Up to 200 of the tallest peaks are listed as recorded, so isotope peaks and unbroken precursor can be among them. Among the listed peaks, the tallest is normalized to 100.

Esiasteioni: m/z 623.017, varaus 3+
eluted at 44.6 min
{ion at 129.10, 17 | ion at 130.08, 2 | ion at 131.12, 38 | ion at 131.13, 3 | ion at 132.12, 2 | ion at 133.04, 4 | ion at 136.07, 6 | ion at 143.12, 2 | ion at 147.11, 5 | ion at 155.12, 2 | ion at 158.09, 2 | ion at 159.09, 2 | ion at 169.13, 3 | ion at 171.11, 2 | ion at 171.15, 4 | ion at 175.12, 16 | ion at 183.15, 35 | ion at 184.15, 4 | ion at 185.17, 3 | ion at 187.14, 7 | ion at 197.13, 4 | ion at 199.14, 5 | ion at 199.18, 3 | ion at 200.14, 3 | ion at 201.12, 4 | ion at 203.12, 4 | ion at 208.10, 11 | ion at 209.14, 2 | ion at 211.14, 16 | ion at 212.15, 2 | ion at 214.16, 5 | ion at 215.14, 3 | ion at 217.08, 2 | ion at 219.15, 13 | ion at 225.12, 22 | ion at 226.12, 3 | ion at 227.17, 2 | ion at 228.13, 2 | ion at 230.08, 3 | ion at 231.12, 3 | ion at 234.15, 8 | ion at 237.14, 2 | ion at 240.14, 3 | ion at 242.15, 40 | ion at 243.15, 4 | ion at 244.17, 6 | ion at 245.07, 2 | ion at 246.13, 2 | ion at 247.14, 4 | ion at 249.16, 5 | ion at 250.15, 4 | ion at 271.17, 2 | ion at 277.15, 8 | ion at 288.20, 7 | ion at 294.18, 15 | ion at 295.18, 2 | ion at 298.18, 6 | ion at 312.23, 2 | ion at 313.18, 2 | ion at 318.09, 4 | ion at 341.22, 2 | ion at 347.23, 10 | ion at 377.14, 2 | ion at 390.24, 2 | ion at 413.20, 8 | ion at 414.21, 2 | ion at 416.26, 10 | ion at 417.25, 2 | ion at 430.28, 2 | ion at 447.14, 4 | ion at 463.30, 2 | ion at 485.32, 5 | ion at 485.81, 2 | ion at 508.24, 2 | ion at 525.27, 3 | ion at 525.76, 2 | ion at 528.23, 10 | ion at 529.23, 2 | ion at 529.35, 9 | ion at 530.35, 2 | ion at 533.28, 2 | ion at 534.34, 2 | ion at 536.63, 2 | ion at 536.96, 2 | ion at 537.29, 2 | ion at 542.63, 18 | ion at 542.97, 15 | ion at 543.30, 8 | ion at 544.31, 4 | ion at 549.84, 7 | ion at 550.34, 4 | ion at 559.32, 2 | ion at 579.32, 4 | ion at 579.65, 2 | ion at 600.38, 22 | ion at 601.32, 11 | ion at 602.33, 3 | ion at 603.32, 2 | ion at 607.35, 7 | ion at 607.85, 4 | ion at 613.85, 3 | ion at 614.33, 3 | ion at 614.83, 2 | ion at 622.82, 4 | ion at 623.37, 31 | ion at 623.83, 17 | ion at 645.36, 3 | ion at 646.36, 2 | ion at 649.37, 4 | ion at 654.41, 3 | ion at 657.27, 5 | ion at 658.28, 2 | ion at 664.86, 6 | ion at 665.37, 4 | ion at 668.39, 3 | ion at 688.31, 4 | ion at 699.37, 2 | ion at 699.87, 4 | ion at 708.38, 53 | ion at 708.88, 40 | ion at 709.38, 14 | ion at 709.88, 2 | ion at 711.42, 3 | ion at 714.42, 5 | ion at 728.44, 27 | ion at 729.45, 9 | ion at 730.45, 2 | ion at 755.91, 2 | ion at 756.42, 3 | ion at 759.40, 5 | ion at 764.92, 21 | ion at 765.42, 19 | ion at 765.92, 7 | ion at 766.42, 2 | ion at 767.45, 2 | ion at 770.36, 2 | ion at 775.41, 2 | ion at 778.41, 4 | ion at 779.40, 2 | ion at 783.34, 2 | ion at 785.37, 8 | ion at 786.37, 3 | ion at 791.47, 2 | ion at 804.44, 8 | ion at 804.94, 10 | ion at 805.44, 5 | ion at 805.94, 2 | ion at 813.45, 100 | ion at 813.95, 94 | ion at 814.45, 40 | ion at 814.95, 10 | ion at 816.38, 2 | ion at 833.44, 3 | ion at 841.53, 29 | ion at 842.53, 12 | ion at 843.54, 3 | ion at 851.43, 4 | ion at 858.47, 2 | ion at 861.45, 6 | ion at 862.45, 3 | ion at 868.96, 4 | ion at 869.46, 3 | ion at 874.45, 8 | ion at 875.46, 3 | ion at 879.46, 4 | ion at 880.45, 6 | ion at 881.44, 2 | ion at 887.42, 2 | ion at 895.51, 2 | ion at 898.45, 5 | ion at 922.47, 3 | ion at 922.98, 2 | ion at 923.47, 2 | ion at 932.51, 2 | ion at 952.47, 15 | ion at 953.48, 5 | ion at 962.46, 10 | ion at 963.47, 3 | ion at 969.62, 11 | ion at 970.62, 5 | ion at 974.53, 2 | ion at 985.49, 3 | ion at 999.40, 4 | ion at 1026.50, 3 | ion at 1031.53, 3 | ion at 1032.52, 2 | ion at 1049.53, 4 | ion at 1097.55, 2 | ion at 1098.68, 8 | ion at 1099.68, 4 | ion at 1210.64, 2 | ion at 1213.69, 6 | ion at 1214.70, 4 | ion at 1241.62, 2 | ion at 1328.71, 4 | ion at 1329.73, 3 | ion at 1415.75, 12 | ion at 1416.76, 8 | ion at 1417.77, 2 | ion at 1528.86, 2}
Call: LQPLSDDEKLQALQLR
Est. probability: 99%
Formula: C81H139N23O27
Monoisotopic mass: 1866.0211 Da
Matched intensity: 63%
Source protein: DnaA regulatory inactivator Hda (hda, Q7N3G5)
Location: 162-177
Order taken from the database: L1-Q2
Peak annotations: 175.12 y1; 288.20 y2; 416.26 y3; 529.35 y4; 600.38 y5; 728.44 y6; 841.53 y7; 969.62 y8; 485.32 y8++; 549.84 y9++; 1213.69 y10; 607.35 y10++; 1328.71 y11; 664.86 y11++; 1415.75 y12; 708.38 y12++; 764.92 y13++; 813.45 y14++; 542.63 y14+++; 242.15 b2; 1026.50 b9; 158.09 y1-NH3; 271.17 y2-NH3; 711.42 y6-NH3; 699.37 y12-H2O++; 699.87 y12-NH3++; 755.91 y13-H2O++; 804.44 y14-H2O++; 868.96 y15-NH3++; 225.12 b2-NH3; 214.16 a2; 183.15 int. PL-CO; 201.12 int. LS; 211.14 int. PL; 217.08 int. DE-CO; 226.12 int. QP; 245.07 int. DE; 298.18 int. PLS; 313.18 int. LQA; 318.09 int. SDD; 413.20 int. PLSD; 447.14 int. SDDE; 528.23 int. PLSDD; 657.27 int. PLSDDE; 184.15 int. PL-CO iso1; 212.15 int. PL iso1; 243.15 b2 iso1; 414.21 int. PLSD iso1; 485.81 y8++ iso1; 529.23 int. PLSDD iso1; 530.35 y4 iso1; 542.97 y14+++ iso1; 543.30 y14+++ iso2; 550.34 y9++ iso1; 607.85 y10++ iso1; 658.28 int. PLSDDE iso1; 665.37 y11++ iso1; 708.88 y12++ iso1; 709.38 y12++ iso2; 709.88 y12++ iso3; 729.45 y6 iso1; 730.45 y6 iso2; 756.42 y13-H2O++ iso1; 765.42 y13++ iso1; 765.92 y13++ iso2; 766.42 y13++ iso3; 804.94 y14-H2O++ iso1; 805.44 y14-H2O++ iso2; 805.94 y14-H2O++ iso3; 813.95 y14++ iso1; 814.45 y14++ iso2; 814.95 y14++ iso3; 842.53 y7 iso1; 843.54 y7 iso2; 869.46 y15-NH3++ iso1; 970.62 y8 iso1; 1214.70 y10 iso1; 1329.73 y11 iso1; 1416.76 y12 iso1; 1417.77 y12 iso2

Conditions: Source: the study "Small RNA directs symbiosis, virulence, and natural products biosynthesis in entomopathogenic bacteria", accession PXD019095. This one is from Photorhabdus laumondii. Proteins were digested with trypsin. The spectra were recorded on Q Exactive.